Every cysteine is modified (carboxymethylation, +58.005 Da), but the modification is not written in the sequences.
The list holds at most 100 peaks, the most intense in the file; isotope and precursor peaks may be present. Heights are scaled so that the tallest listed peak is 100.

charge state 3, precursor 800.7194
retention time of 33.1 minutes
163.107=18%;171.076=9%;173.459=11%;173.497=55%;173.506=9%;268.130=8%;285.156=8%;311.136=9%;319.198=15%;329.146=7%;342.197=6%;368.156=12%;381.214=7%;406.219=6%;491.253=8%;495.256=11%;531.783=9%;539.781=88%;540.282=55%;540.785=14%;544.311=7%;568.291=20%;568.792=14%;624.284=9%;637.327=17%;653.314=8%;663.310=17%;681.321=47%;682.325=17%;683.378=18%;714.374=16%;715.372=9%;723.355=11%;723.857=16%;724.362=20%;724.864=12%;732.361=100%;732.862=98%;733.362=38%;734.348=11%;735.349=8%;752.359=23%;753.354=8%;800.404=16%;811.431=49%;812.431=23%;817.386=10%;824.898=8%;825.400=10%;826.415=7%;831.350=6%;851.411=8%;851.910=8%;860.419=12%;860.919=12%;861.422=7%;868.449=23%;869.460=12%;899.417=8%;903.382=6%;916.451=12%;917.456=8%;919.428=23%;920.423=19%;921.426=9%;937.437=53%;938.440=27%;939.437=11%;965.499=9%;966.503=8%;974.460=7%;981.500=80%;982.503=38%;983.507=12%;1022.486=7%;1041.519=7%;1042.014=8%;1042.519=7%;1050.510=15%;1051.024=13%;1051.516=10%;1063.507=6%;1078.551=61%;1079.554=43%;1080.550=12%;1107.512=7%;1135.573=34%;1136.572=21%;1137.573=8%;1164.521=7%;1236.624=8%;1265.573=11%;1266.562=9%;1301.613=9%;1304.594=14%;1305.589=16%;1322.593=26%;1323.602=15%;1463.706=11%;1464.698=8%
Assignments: none
Top candidate: unknown
Neutral mass: 2399.136 Da

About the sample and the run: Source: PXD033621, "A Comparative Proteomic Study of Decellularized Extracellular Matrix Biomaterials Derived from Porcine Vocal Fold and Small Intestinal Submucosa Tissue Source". Organism(s): Sus scrofa. Sample details: material: small intestinal submucosa; treatment: decellularized (commercial). Proteolytic enzyme: trypsin. Run on Orbitrap Fusion.